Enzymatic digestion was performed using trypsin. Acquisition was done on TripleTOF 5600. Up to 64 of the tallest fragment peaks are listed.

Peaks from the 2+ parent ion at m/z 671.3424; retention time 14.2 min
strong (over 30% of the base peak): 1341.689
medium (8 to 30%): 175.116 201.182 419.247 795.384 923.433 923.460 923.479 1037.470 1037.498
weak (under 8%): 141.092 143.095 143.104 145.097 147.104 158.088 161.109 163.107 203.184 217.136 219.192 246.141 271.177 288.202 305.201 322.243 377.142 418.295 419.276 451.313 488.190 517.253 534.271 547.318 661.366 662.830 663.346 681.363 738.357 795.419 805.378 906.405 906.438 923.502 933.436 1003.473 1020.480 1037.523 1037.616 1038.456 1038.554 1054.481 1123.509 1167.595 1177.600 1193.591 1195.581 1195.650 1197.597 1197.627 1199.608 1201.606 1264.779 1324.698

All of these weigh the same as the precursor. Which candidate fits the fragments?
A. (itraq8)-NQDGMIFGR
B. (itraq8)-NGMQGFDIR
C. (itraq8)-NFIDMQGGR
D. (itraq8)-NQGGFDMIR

(itraq8)-NQGGFDMIR, choice D.

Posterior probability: 99%
Annotation: 175.12 y1; 288.20 y2; 534.27 y4; 738.36 y6; 795.38 y7; 923.43 y8; 419.25 b1; 547.32 b2; 661.37 b4; 923.46 b6; 1054.48 b7; 1167.60 b8; 271.18 y2-NH3; 517.25 y4-NH3; 906.41 y8-NH3; 906.44 b6-NH3; 1037.47 b7-NH3; 662.83 precursor-NH3 2+; 1341.69 precursor; 377.14 internal GGFD